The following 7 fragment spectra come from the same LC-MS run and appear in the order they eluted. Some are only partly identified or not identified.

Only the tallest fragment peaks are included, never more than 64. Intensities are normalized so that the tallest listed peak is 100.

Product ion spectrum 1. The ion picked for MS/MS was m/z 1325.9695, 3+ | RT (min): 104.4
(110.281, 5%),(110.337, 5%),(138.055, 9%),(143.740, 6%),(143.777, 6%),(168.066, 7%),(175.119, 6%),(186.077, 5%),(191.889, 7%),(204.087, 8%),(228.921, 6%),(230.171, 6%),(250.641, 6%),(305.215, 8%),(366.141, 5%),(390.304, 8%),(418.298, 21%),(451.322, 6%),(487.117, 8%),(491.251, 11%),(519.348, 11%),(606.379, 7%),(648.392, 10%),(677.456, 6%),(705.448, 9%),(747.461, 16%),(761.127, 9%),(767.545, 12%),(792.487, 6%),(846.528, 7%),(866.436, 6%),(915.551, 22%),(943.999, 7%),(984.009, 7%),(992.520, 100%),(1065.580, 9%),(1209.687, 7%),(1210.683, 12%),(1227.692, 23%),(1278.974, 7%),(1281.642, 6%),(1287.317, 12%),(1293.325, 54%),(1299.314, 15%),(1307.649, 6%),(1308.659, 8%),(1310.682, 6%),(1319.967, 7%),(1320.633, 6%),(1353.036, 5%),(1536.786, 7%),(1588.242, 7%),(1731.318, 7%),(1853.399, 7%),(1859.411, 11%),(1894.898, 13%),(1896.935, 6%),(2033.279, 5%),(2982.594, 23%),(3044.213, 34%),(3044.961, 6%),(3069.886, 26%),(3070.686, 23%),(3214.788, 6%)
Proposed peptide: [+304.2071]-ITSVSTGN[+0.9840]LC[+57.0215]T[+79.9663]EEQSPPPRPEAYPIPTQTYTR, 0.55; alternatively [+304.2071]-ITSVSTGNLC[+57.0215]TEEQS[+79.9663]PPPRPEAYPIPTQTYTR as its M+1 isotope, 0.20; alternatively [+304.2071]-ITSVST[+79.9663]GNLC[+57.0215]TEEQSPPPRPEAYPIPTQTYTR as its M+1 isotope, 0.05
Fragment assignments for the leading candidate:
(110.281, 5%) [unknown],(110.337, 5%) [unknown],(138.055, 9%) [unknown],(143.740, 6%) [unknown],(143.777, 6%) [unknown],(168.066, 7%) [unknown],(175.119, 6%) [y1],(186.077, 5%) [unknown],(191.889, 7%) [unknown],(204.087, 8%) [unknown],(228.921, 6%) [unknown],(230.171, 6%) [unknown],(250.641, 6%) [unknown],(305.215, 8%) [cleaved tag],(366.141, 5%) [unknown],(390.304, 8%) [a1],(418.298, 21%) [b1],(451.322, 6%) [unknown],(487.117, 8%) [unknown],(491.251, 11%) [unknown],(519.348, 11%) [b2],(606.379, 7%) [b3],(648.392, 10%) [unknown],(677.456, 6%) [a4],(705.448, 9%) [b4],(747.461, 16%) [unknown],(761.127, 9%) [unknown],(767.545, 12%) [unknown],(792.487, 6%) [b5],(846.528, 7%) [unknown],(866.436, 6%) [y7],(915.551, 22%) [unknown],(943.999, 7%) [y16^2],(984.009, 7%) [y17-NH3^2],(992.520, 100%) [y17^2],(1065.580, 9%) [b8],(1209.687, 7%) [unknown],(1210.683, 12%) [unknown],(1227.692, 23%) [unknown],(1278.974, 7%) [unknown],(1281.642, 6%) [unknown],(1287.317, 12%) [unknown],(1293.325, 54%) [parent-H3PO4^3],(1299.314, 15%) [unknown],(1307.649, 6%) [unknown],(1308.659, 8%) [unknown],(1310.682, 6%) [y11],(1319.967, 7%) [parent-H2O^3],(1320.633, 6%) [unknown],(1353.036, 5%) [unknown],(1536.786, 7%) [y13],(1588.242, 7%) [unknown],(1731.318, 7%) [unknown],(1853.399, 7%) [unknown],(1859.411, 11%) [unknown],(1894.898, 13%) [b15-H3PO4],(1896.935, 6%) [unknown],(2033.279, 5%) [unknown],(2982.594, 23%) [unknown],(3044.213, 34%) [unknown],(3044.961, 6%) [unknown],(3069.886, 26%) [unknown],(3070.686, 23%) [unknown],(3214.788, 6%) [unknown]

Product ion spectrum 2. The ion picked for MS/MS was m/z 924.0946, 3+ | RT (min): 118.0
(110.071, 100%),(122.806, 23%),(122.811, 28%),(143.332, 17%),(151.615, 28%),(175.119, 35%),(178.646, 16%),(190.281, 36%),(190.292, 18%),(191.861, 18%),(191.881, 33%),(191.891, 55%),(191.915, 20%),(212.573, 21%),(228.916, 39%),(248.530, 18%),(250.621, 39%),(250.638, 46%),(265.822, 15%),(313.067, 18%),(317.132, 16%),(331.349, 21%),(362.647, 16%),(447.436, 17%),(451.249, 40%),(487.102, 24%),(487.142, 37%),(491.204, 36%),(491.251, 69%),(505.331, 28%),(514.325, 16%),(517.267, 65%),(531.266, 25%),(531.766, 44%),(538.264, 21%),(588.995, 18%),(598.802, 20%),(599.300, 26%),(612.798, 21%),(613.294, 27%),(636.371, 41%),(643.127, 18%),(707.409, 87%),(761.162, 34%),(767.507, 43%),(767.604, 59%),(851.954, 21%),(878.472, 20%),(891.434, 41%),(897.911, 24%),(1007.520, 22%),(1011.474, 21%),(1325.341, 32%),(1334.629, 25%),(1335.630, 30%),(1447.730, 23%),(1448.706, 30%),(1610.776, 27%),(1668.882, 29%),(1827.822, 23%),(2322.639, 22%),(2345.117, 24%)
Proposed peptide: [+304.2071]-TVMAHGC[+57.0215]YLS[+79.9663]EEELNIFSER as its M+1 isotope, 0.99
Fragment assignments:
(110.071, 100%) [immonium H],(122.806, 23%) [unknown],(122.811, 28%) [unknown],(143.332, 17%) [unknown],(151.615, 28%) [unknown],(175.119, 35%) [y1],(178.646, 16%) [unknown],(190.281, 36%) [unknown],(190.292, 18%) [unknown],(191.861, 18%) [unknown],(191.881, 33%) [unknown],(191.891, 55%) [unknown],(191.915, 20%) [unknown],(212.573, 21%) [unknown],(228.916, 39%) [unknown],(248.530, 18%) [unknown],(250.621, 39%) [unknown],(250.638, 46%) [unknown],(265.822, 15%) [unknown],(313.067, 18%) [unknown],(317.132, 16%) [unknown],(331.349, 21%) [unknown],(362.647, 16%) [unknown],(447.436, 17%) [unknown],(451.249, 40%) [b6^2],(487.102, 24%) [unknown],(487.142, 37%) [unknown],(491.204, 36%) [unknown],(491.251, 69%) [unknown],(505.331, 28%) [b2],(514.325, 16%) [unknown],(517.267, 65%) [unknown],(531.266, 25%) [b7^2],(531.766, 44%) [b7^2 iso1],(538.264, 21%) [y4],(588.995, 18%) [unknown],(598.802, 20%) [unknown],(599.300, 26%) [unknown],(612.798, 21%) [b8^2],(613.294, 27%) [unknown],(636.371, 41%) [b3],(643.127, 18%) [unknown],(707.409, 87%) [b4],(761.162, 34%) [unknown],(767.507, 43%) [unknown],(767.604, 59%) [unknown],(851.954, 21%) [unknown],(878.472, 20%) [y7],(891.434, 41%) [unknown],(897.911, 24%) [unknown],(1007.520, 22%) [y8],(1011.474, 21%) [unknown],(1325.341, 32%) [unknown],(1334.629, 25%) [y11-H3PO4],(1335.630, 30%) [y11-H3PO4 iso1],(1447.730, 23%) [unknown],(1448.706, 30%) [unknown],(1610.776, 27%) [y13-H3PO4],(1668.882, 29%) [unknown],(1827.822, 23%) [y15-H3PO4],(2322.639, 22%) [unknown],(2345.117, 24%) [unknown]

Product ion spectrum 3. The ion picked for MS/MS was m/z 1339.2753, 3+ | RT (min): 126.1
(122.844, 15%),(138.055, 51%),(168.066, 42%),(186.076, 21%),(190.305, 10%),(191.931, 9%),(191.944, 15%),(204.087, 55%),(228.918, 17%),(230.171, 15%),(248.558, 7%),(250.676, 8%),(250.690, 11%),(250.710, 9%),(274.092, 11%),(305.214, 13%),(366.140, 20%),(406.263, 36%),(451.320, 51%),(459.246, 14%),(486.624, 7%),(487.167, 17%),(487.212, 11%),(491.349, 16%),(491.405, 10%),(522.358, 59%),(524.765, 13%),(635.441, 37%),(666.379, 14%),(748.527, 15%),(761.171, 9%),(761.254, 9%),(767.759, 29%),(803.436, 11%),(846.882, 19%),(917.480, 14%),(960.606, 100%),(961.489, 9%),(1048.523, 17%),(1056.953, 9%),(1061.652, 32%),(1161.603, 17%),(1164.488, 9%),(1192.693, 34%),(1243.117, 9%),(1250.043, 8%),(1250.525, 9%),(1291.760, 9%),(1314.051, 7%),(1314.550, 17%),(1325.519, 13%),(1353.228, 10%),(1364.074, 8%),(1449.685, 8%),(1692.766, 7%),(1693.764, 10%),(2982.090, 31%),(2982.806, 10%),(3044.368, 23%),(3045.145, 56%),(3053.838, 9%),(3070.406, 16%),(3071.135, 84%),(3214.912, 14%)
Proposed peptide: [+304.2071]-TPYHNMIGDDEDAYS[+79.9663]DSEGNEVMTPDILAK[+304.2071], 0.50; alternatively [+304.2071]-TPYHNMIGDDEDAYSDS[+79.9663]EGNEVMTPDILAK[+304.2071], 0.45
The site of the modification is ambiguous.
Fragment assignments for the leading candidate:
(122.844, 15%) [unknown],(138.055, 51%) [unknown],(168.066, 42%) [unknown],(186.076, 21%) [unknown],(190.305, 10%) [unknown],(191.931, 9%) [unknown],(191.944, 15%) [unknown],(204.087, 55%) [unknown],(228.918, 17%) [unknown],(230.171, 15%) [unknown],(248.558, 7%) [unknown],(250.676, 8%) [unknown],(250.690, 11%) [unknown],(250.710, 9%) [unknown],(274.092, 11%) [unknown],(305.214, 13%) [cleaved tag],(366.140, 20%) [unknown],(406.263, 36%) [b1],(451.320, 51%) [y1],(459.246, 14%) [b5^2],(486.624, 7%) [unknown],(487.167, 17%) [unknown],(487.212, 11%) [unknown],(491.349, 16%) [unknown],(491.405, 10%) [unknown],(522.358, 59%) [y2],(524.765, 13%) [b6^2],(635.441, 37%) [y3],(666.379, 14%) [b3],(748.527, 15%) [y4],(761.171, 9%) [unknown],(761.254, 9%) [unknown],(767.759, 29%) [unknown],(803.436, 11%) [b4],(846.882, 19%) [b12^2],(917.480, 14%) [b5],(960.606, 100%) [y6],(961.489, 9%) [unknown],(1048.523, 17%) [b6],(1056.953, 9%) [unknown],(1061.652, 32%) [y7],(1161.603, 17%) [b7],(1164.488, 9%) [unknown],(1192.693, 34%) [y8],(1243.117, 9%) [unknown],(1250.043, 8%) [unknown],(1250.525, 9%) [unknown],(1291.760, 9%) [y9],(1314.051, 7%) [b21-H3PO4^2],(1314.550, 17%) [b21-H3PO4^2 iso1],(1325.519, 13%) [unknown],(1353.228, 10%) [unknown],(1364.074, 8%) [unknown],(1449.685, 8%) [unknown],(1692.766, 7%) [b12],(1693.764, 10%) [b12 iso1],(2982.090, 31%) [unknown],(2982.806, 10%) [unknown],(3044.368, 23%) [unknown],(3045.145, 56%) [unknown],(3053.838, 9%) [unknown],(3070.406, 16%) [unknown],(3071.135, 84%) [unknown],(3214.912, 14%) [unknown]

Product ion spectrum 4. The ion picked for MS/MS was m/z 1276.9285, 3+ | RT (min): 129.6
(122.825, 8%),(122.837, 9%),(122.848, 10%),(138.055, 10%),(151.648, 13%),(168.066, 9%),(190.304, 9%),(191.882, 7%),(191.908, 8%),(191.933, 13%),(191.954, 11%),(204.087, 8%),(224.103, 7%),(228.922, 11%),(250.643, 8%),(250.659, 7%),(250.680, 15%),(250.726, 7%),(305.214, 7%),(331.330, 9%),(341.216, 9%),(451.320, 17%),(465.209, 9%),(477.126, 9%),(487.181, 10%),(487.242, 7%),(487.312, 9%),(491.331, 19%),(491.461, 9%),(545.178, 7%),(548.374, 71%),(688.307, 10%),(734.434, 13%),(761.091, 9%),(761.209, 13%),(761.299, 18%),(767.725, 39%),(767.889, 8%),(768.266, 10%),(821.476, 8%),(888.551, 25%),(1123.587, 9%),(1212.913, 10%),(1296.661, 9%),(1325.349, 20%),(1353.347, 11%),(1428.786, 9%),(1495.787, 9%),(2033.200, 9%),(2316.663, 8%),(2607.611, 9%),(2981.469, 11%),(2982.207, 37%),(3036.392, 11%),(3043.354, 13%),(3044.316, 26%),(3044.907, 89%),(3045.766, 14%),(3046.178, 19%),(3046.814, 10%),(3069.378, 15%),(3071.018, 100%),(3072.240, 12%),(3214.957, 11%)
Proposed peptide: [+304.2071]-TNLTSQSSATSLPGS[+79.9663]PGS[+79.9663]PGSPGSPGS[+79.9663]PGSVPK[+304.2071], 0.25; alternatively [+304.2071]-TNLTSQSSATSLPGS[+79.9663]PGS[+79.9663]PGSPGS[+79.9663]PGSPGSVPK[+304.2071], 0.15; alternatively [+304.2071]-TNLTSQSSATSLPGS[+79.9663]PGSPGS[+79.9663]PGS[+79.9663]PGSPGSVPK[+304.2071], 0.10; alternatively [+304.2071]-TNLTSQSSATSLPGSPGS[+79.9663]PGS[+79.9663]PGS[+79.9663]PGSPGSVPK[+304.2071], 0.10
The site of the modification is ambiguous.
Fragment assignments for the leading candidate:
(122.825, 8%) [unknown],(122.837, 9%) [unknown],(122.848, 10%) [unknown],(138.055, 10%) [unknown],(151.648, 13%) [unknown],(168.066, 9%) [unknown],(190.304, 9%) [unknown],(191.882, 7%) [unknown],(191.908, 8%) [unknown],(191.933, 13%) [unknown],(191.954, 11%) [unknown],(204.087, 8%) [unknown],(224.103, 7%) [unknown],(228.922, 11%) [unknown],(250.643, 8%) [unknown],(250.659, 7%) [unknown],(250.680, 15%) [unknown],(250.726, 7%) [unknown],(305.214, 7%) [cleaved tag],(331.330, 9%) [unknown],(341.216, 9%) [unknown],(451.320, 17%) [y1],(465.209, 9%) [unknown],(477.126, 9%) [unknown],(487.181, 10%) [unknown],(487.242, 7%) [unknown],(487.312, 9%) [unknown],(491.331, 19%) [unknown],(491.461, 9%) [unknown],(545.178, 7%) [unknown],(548.374, 71%) [y2],(688.307, 10%) [unknown],(734.434, 13%) [b4],(761.091, 9%) [unknown],(761.209, 13%) [unknown],(761.299, 18%) [unknown],(767.725, 39%) [unknown],(767.889, 8%) [unknown],(768.266, 10%) [unknown],(821.476, 8%) [b5],(888.551, 25%) [y6],(1123.587, 9%) [b8],(1212.913, 10%) [unknown],(1296.661, 9%) [y10],(1325.349, 20%) [unknown],(1353.347, 11%) [unknown],(1428.786, 9%) [unknown],(1495.787, 9%) [b12],(2033.200, 9%) [unknown],(2316.663, 8%) [unknown],(2607.611, 9%) [unknown],(2981.469, 11%) [unknown],(2982.207, 37%) [unknown],(3036.392, 11%) [unknown],(3043.354, 13%) [unknown],(3044.316, 26%) [unknown],(3044.907, 89%) [unknown],(3045.766, 14%) [unknown],(3046.178, 19%) [unknown],(3046.814, 10%) [unknown],(3069.378, 15%) [unknown],(3071.018, 100%) [unknown],(3072.240, 12%) [unknown],(3214.957, 11%) [unknown]

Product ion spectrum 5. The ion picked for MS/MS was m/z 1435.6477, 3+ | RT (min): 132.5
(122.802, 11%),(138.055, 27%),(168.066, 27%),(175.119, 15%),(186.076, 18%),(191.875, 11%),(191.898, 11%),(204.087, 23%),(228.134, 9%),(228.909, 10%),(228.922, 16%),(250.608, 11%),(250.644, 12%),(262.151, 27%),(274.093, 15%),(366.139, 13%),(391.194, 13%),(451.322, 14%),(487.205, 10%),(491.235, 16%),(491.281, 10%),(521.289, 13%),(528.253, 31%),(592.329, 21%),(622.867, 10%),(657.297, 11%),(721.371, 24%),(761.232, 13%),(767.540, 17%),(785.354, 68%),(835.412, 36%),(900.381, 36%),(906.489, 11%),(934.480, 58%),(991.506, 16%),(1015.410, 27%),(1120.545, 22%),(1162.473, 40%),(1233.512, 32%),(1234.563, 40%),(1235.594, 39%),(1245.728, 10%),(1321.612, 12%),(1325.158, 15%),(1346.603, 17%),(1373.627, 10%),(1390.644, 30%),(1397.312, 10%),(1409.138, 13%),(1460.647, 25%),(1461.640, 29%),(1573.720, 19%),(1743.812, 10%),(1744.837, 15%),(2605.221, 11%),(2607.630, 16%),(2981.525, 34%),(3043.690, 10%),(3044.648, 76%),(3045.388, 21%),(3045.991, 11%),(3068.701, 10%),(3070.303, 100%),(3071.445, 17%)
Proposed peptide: [+304.2071]-SEAENVGENSS[+79.9663]PC[+57.0215]SSGTQQVQGIINLAFDDGAEHESR as its M+1 isotope, 0.45; alternatively [+304.2071]-SEAENVGENSS[+79.9663]PC[+57.0215]SSGTQQVQ[+0.9840]GIINLAFDDGAEHESR, 0.10; alternatively [+304.2071]-SEAENVGENSS[+79.9663]PC[+57.0215]SSGTQQ[+0.9840]VQGIINLAFDDGAEHESR, 0.10; alternatively [+304.2071]-SEAENVGENSS[+79.9663]PC[+57.0215]SSGTQ[+0.9840]QVQGIINLAFDDGAEHESR, 0.10
Deamidation and a 13C precursor both add about 1 Da.
Fragment assignments for the leading candidate:
(122.802, 11%) [unknown],(138.055, 27%) [unknown],(168.066, 27%) [unknown],(175.119, 15%) [y1],(186.076, 18%) [unknown],(191.875, 11%) [unknown],(191.898, 11%) [unknown],(204.087, 23%) [unknown],(228.134, 9%) [internal QV],(228.909, 10%) [unknown],(228.922, 16%) [unknown],(250.608, 11%) [unknown],(250.644, 12%) [unknown],(262.151, 27%) [y2],(274.093, 15%) [unknown],(366.139, 13%) [unknown],(391.194, 13%) [y3],(451.322, 14%) [unknown],(487.205, 10%) [unknown],(491.235, 16%) [unknown],(491.281, 10%) [unknown],(521.289, 13%) [b2],(528.253, 31%) [y4],(592.329, 21%) [b3],(622.867, 10%) [unknown],(657.297, 11%) [y5],(721.371, 24%) [b4],(761.232, 13%) [unknown],(767.540, 17%) [unknown],(785.354, 68%) [y7],(835.412, 36%) [b5],(900.381, 36%) [y8],(906.489, 11%) [a6],(934.480, 58%) [b6],(991.506, 16%) [b7],(1015.410, 27%) [y9],(1120.545, 22%) [b8],(1162.473, 40%) [y10],(1233.512, 32%) [y11],(1234.563, 40%) [unknown],(1235.594, 39%) [unknown],(1245.728, 10%) [unknown],(1321.612, 12%) [b10],(1325.158, 15%) [unknown],(1346.603, 17%) [y12],(1373.627, 10%) [unknown],(1390.644, 30%) [b11-H3PO4],(1397.312, 10%) [unknown],(1409.138, 13%) [unknown],(1460.647, 25%) [y13],(1461.640, 29%) [y13 iso1],(1573.720, 19%) [y14],(1743.812, 10%) [y16],(1744.837, 15%) [unknown],(2605.221, 11%) [unknown],(2607.630, 16%) [unknown],(2981.525, 34%) [unknown],(3043.690, 10%) [unknown],(3044.648, 76%) [unknown],(3045.388, 21%) [unknown],(3045.991, 11%) [unknown],(3068.701, 10%) [unknown],(3070.303, 100%) [y28],(3071.445, 17%) [unknown]

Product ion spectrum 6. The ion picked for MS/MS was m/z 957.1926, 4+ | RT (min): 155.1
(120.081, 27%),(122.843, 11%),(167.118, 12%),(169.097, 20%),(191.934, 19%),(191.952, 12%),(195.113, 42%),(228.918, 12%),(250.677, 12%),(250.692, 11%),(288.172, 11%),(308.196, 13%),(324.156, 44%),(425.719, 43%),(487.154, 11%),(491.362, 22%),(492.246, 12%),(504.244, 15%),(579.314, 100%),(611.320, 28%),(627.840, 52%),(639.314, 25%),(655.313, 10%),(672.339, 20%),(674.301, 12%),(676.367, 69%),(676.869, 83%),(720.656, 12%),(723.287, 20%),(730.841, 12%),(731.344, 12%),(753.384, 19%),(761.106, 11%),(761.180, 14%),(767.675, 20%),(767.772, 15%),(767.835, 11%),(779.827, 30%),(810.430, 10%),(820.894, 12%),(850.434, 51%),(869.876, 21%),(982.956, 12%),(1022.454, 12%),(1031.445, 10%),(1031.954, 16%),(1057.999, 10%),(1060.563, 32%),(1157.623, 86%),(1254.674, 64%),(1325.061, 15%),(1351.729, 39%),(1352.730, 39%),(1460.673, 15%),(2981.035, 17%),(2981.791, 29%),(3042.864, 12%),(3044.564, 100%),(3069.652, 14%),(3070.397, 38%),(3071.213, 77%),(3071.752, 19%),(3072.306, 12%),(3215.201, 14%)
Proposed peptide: [+304.2071]-GSS[+79.9663]IHS[+79.9663]GPEELPT[+79.9663]PPEPAFPPPPLPPWASHR, 0.35; alternatively [+304.2071]-GS[+79.9663]SIHS[+79.9663]GPEELPT[+79.9663]PPEPAFPPPPLPPWASHR, 0.30; alternatively [+304.2071]-GS[+79.9663]S[+79.9663]IHSGPEELPT[+79.9663]PPEPAFPPPPLPPWASHR, 0.15
The site of the modification is ambiguous.
Fragment assignments for the leading candidate:
(120.081, 27%) [immonium F],(122.843, 11%) [unknown],(167.118, 12%) [internal PP-CO],(169.097, 20%) [internal PA],(191.934, 19%) [unknown],(191.952, 12%) [unknown],(195.113, 42%) [internal PP],(228.918, 12%) [unknown],(250.677, 12%) [unknown],(250.692, 11%) [unknown],(288.172, 11%) [unknown],(308.196, 13%) [internal PPL],(324.156, 44%) [internal PPE],(425.719, 43%) [y7^2],(487.154, 11%) [unknown],(491.362, 22%) [unknown],(492.246, 12%) [internal PPEPA],(504.244, 15%) [unknown],(579.314, 100%) [y10^2],(611.320, 28%) [unknown],(627.840, 52%) [y11^2],(639.314, 25%) [internal PPEPAF],(655.313, 10%) [unknown],(672.339, 20%) [unknown],(674.301, 12%) [b10-H3PO4^2],(676.367, 69%) [y12^2],(676.869, 83%) [y12^2 iso1],(720.656, 12%) [unknown],(723.287, 20%) [b10^2],(730.841, 12%) [b11-H3PO4^2],(731.344, 12%) [b11-H3PO4^2 iso1],(753.384, 19%) [y6],(761.106, 11%) [unknown],(761.180, 14%) [unknown],(767.675, 20%) [unknown],(767.772, 15%) [unknown],(767.835, 11%) [unknown],(779.827, 30%) [b11^2],(810.430, 10%) [unknown],(820.894, 12%) [unknown],(850.434, 51%) [y7],(869.876, 21%) [b13-H3PO4^2],(982.956, 12%) [unknown],(1022.454, 12%) [unknown],(1031.445, 10%) [b16-H3PO4^2],(1031.954, 16%) [b16-H3PO4^2 iso1],(1057.999, 10%) [unknown],(1060.563, 32%) [y9],(1157.623, 86%) [y10],(1254.674, 64%) [y11],(1325.061, 15%) [unknown],(1351.729, 39%) [y12],(1352.730, 39%) [y12 iso1],(1460.673, 15%) [b11-H3PO4],(2981.035, 17%) [unknown],(2981.791, 29%) [unknown],(3042.864, 12%) [unknown],(3044.564, 100%) [unknown],(3069.652, 14%) [unknown],(3070.397, 38%) [unknown],(3071.213, 77%) [unknown],(3071.752, 19%) [unknown],(3072.306, 12%) [unknown],(3215.201, 14%) [unknown]

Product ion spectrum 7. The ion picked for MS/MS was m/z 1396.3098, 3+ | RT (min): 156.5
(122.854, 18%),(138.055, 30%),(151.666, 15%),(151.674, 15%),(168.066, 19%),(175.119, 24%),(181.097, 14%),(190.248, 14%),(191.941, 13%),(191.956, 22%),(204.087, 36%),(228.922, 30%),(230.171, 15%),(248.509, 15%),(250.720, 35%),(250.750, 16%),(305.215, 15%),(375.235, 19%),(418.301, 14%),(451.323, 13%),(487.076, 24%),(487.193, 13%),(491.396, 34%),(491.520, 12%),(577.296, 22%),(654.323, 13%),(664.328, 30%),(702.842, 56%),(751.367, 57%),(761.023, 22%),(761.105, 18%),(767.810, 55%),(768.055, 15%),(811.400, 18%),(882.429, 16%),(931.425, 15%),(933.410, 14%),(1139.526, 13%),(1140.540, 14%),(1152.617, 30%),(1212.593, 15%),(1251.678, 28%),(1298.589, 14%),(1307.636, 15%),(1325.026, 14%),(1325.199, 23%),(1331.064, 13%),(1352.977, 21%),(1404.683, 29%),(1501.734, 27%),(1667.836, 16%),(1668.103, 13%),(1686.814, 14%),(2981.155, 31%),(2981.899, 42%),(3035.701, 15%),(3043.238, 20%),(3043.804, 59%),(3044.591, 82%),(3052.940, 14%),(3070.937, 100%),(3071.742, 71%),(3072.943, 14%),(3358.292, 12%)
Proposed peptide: [+304.2071]-LFITDEEVGAEETETDTFDGT[+79.9663]PPPAGEAAFSSDSLR as its M+1 isotope, 0.55; alternatively [+304.2071]-LFITDEEVGAEET[+79.9663]ETDTFDGTPPPAGEAAFSSDSLR as its M+1 isotope, 0.15; alternatively [+304.2071]-LFITDEEVGAEETET[+79.9663]DTFDGTPPPAGEAAFSSDSLR as its M+1 isotope, 0.10; alternatively [+304.2071]-LFITDEEVGAEETETDT[+79.9663]FDGTPPPAGEAAFSSDSLR as its M+1 isotope, 0.10
The site of the modification is ambiguous.
Fragment assignments for the leading candidate:
(122.854, 18%) [unknown],(138.055, 30%) [unknown],(151.666, 15%) [unknown],(151.674, 15%) [unknown],(168.066, 19%) [unknown],(175.119, 24%) [y1],(181.097, 14%) [unknown],(190.248, 14%) [unknown],(191.941, 13%) [unknown],(191.956, 22%) [unknown],(204.087, 36%) [unknown],(228.922, 30%) [unknown],(230.171, 15%) [unknown],(248.509, 15%) [unknown],(250.720, 35%) [unknown],(250.750, 16%) [unknown],(305.215, 15%) [cleaved tag],(375.235, 19%) [y3],(418.301, 14%) [b1],(451.323, 13%) [unknown],(487.076, 24%) [unknown],(487.193, 13%) [unknown],(491.396, 34%) [unknown],(491.520, 12%) [unknown],(577.296, 22%) [y5],(654.323, 13%) [y13^2],(664.328, 30%) [y6],(702.842, 56%) [y14^2],(751.367, 57%) [y15^2],(761.023, 22%) [unknown],(761.105, 18%) [unknown],(767.810, 55%) [unknown],(768.055, 15%) [unknown],(811.400, 18%) [y7],(882.429, 16%) [y8],(931.425, 15%) [unknown],(933.410, 14%) [unknown],(1139.526, 13%) [y11],(1140.540, 14%) [unknown],(1152.617, 30%) [b7],(1212.593, 15%) [unknown],(1251.678, 28%) [b8],(1298.589, 14%) [unknown],(1307.636, 15%) [y13],(1325.026, 14%) [unknown],(1325.199, 23%) [unknown],(1331.064, 13%) [y25-NH3^2],(1352.977, 21%) [unknown],(1404.683, 29%) [y14],(1501.734, 27%) [y15],(1667.836, 16%) [unknown],(1668.103, 13%) [unknown],(1686.814, 14%) [unknown],(2981.155, 31%) [unknown],(2981.899, 42%) [unknown],(3035.701, 15%) [unknown],(3043.238, 20%) [unknown],(3043.804, 59%) [unknown],(3044.591, 82%) [unknown],(3052.940, 14%) [unknown],(3070.937, 100%) [unknown],(3071.742, 71%) [unknown],(3072.943, 14%) [unknown],(3358.292, 12%) [unknown]

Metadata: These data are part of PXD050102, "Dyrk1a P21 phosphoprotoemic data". Organism(s): Mus musculus. The study characterises knock-in mice carrying a human autism-linked Dyrk1a frameshift mutation (I48K) and tests whether early chronic lithium treatment rescues their phenotypes. Whole-brain phospho-proteomes were compared between wild-type and mutant mice, vehicle- or lithium-treated, at postnatal day 21. Only two fraction runs are deposited, so each run likely holds several conditions. Recorded for this sample: material: whole brain; time: postnatal day 21; extract: phosphopeptide immunoaffinity enrichment. Proteins were digested with trypsin. Fragmentation by HCD; spectra measured on Orbitrap Fusion.